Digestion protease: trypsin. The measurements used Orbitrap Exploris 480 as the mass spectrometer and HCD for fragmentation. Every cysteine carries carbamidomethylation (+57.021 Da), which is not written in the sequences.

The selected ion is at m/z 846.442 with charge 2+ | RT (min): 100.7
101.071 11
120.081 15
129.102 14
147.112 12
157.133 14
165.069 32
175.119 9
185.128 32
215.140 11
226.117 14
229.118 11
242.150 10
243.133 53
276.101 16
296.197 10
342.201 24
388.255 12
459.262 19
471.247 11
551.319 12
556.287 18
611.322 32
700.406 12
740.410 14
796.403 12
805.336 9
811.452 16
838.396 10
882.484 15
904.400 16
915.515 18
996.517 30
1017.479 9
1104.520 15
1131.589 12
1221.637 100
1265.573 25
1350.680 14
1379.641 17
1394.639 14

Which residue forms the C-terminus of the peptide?
Arginine, written R.

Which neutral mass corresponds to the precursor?
Result 1690.869 Da; calc: (m/z − 1.00728) × 2.

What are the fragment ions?
y1 at 175.119 | y4 at 556.287 | y6 at 740.410 | y7 at 811.452 | y8 at 882.484 | y9 at 996.517 | y11 at 1221.637 | y11^2+ at 611.322 | y12 at 1350.680 | b2 at 243.133 | b3 at 342.201 | b4 at 471.247 | a2 at 215.140 | int. AI-28 at 157.133 | int. AI at 185.128 | int. PQ at 226.117 | int. EV at 229.118 | imm. Q at 101.071 | imm. F at 120.081

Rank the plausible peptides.
LEVEPQNAAAIAFYR (high)
Further peaks fit a co-eluting peptide: QWFQSIVDDTDSPR/2 at m/z 847.39, with y7 at 805.336 | y8 at 904.400 | y9 at 1017.479 | y10 at 1104.520 | y12 at 1379.641